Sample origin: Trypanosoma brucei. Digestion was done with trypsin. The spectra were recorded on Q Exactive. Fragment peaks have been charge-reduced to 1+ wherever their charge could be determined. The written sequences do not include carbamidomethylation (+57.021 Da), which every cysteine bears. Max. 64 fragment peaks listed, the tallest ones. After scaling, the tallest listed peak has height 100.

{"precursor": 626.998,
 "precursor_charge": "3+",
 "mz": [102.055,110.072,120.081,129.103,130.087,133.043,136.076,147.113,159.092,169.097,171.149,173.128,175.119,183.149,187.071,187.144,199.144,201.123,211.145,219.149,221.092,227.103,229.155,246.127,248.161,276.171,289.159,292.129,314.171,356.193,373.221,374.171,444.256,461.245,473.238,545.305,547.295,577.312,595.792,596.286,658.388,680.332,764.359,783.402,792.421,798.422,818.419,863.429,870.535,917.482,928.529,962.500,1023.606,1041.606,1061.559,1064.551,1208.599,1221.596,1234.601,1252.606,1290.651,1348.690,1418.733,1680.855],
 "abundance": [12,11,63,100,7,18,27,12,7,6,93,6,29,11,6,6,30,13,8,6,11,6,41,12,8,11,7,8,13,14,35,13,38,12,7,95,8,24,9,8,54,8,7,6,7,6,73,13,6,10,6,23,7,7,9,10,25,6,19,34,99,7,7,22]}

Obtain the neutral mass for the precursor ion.
1877.972 Da. Working: subtract the proton mass 1.00728 from the m/z, then multiply by 3.

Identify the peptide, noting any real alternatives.
VVDFKPEFVCLTAPTR
Certainty: secure

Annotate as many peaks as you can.
E immonium at 102.055 | F immonium at 120.081 | C(cam) immonium at 133.043 | int. AP at 169.097 | a2 at 171.149 | y1 at 175.119 | b2 at 199.144 | int. PE at 227.103 | int. FK at 276.171 | b3 at 314.171 | y3-NH3 at 356.193 | y3 at 373.221 | int. PEF at 374.171 | y4 at 444.256 | b8-NH3²⁺ at 473.238 | y5 at 545.305 | y6 at 658.388 | y7 at 818.419 | y8 at 917.482 | b8 at 962.500 | b9 at 1061.559 | y9 at 1064.551 | b10 at 1221.596 | y11 at 1290.651 | y12 at 1418.733 | y14 at 1680.855

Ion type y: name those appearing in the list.
y1, y3, y4, y5, y6, y7, y8, y9, y11, y12 and y14.

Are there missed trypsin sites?
No missed sites.

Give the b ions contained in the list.
b2, b3, b8, b9 and b10.

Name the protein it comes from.
Hypoxanthine-guanine phosphoribosyltransferase, putative (Tb10.70.6660, Q38CA1), residues 185 to 200.